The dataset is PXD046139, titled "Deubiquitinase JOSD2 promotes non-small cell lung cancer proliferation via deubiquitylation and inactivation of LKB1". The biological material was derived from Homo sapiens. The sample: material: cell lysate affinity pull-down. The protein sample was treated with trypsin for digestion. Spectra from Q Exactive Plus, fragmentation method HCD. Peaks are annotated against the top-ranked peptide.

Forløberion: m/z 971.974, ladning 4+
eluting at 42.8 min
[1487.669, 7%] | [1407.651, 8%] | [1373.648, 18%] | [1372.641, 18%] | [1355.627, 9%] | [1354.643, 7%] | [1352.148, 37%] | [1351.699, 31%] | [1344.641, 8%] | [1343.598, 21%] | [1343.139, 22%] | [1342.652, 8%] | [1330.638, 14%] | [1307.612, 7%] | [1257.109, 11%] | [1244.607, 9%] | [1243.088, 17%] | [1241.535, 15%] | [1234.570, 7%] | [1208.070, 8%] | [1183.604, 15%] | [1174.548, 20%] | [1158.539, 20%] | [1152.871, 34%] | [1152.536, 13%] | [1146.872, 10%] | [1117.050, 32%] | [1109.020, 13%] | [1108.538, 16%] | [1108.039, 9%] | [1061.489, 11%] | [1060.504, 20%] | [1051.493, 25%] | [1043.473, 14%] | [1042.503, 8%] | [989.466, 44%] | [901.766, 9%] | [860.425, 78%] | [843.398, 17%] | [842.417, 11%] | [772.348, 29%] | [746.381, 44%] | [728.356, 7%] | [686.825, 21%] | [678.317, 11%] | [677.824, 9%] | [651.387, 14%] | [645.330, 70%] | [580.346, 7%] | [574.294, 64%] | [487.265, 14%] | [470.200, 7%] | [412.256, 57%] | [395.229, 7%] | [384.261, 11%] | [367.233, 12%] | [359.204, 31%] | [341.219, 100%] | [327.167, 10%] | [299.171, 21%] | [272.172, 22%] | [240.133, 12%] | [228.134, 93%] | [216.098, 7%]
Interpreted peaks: 272.172 (y2+) | 359.204 (y3+) | 487.265 (y4+) | 574.294 (y5+) | 645.330 (y6+) | 746.381 (y7+) | 860.425 (y8+) | 989.466 (y9+) | 1060.504 (y10+) | 1174.548 (y11+) | 1372.641 (y13+) | 686.825 (y13++) | 1487.669 (y14+) | 1117.050 (y21++) | 1158.539 (y34+++) | 228.134 (b2+) | 341.219 (b3+) | 412.256 (b4+) | 580.346 (b6+) | 651.387 (b7+) | 1183.604 (b12+) | 1257.109 (b25++) | 842.417 (y8-H2O+) | 843.398 (y8-NH3+) | 1042.503 (y10-H2O+) | 1043.473 (y10-NH3+) | 1354.643 (y13-H2O+) | 1355.627 (y13-NH3+) | 677.824 (y13-H2O++) | 678.317 (y13-NH3++) | 1108.039 (y21-H2O++) | 1108.538 (y21-NH3++) | 1342.652 (y26-H2O++) | 1343.139 (y26-NH3++) | 395.229 (b4-NH3+) | 384.261 (a4+) | 216.098 (internal TN) | 240.133 (internal APA) | 299.171 (internal NLA) | 470.200 (internal PSGNN) | 1373.648 (y13+ M+1)
Peptide call: LNLAPAATTSNEPSGNNPPTHLSLDPTNAENTASQSPR
Estimated probability: 0.99
Theoretical neutral mass: 3883.8573 Da
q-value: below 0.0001
Species: Homo sapiens
Observed mass: 3883.867 Da
Residues the ladder does not order: L1-N2, P5-A6, T8-E12, P13-N17, P18-L24, P26-T27, P37-R38